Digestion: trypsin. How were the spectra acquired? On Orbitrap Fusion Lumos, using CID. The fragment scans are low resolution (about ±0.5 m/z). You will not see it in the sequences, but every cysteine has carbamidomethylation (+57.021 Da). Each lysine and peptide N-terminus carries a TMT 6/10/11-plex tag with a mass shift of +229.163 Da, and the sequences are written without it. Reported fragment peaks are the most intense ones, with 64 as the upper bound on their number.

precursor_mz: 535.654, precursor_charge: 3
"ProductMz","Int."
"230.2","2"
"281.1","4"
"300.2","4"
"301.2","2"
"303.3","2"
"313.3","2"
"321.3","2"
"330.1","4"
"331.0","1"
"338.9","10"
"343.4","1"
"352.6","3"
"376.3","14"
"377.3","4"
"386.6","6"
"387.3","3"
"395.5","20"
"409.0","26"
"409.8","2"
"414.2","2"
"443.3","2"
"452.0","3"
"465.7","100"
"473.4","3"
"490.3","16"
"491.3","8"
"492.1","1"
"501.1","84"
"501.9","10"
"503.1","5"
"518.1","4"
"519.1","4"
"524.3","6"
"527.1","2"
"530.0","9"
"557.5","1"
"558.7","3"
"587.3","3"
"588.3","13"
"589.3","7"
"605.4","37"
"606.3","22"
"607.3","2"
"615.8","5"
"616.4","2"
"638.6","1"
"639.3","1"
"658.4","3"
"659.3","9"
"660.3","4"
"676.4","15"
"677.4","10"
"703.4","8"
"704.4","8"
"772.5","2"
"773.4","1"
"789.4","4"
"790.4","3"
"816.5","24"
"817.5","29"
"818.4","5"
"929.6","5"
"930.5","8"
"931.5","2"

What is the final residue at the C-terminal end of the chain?
Lysine, K.

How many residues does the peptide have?
The peptide is 10 residues long.

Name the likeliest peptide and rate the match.
ICSLILADNK
Match probability: 0.99
Alternatives: none close

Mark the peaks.
338.9 [y4^2]; 376.3 [y1]; 377.3 [y1 iso1]; 395.5 [y5^2]; 409.0 [b5^2]; 452.0 [y6^2]; 465.7 [b6^2]; 473.4 [y2-17]; 490.3 [y2]; 501.1 [b7^2]; 530.0 [parent-18^3]; 587.3 [y3-18]; 588.3 [y3-17]; 605.4 [y3]; 658.4 [y4-18]; 659.3 [y4-17]; 660.3 [y4-17 iso1]; 676.4 [y4]; 703.4 [b4]; 789.4 [y5]; 816.5 [b5]; 929.6 [b6]

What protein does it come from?
Importin-4 (IPO4, Q8TEX9), residues 1026 to 1035.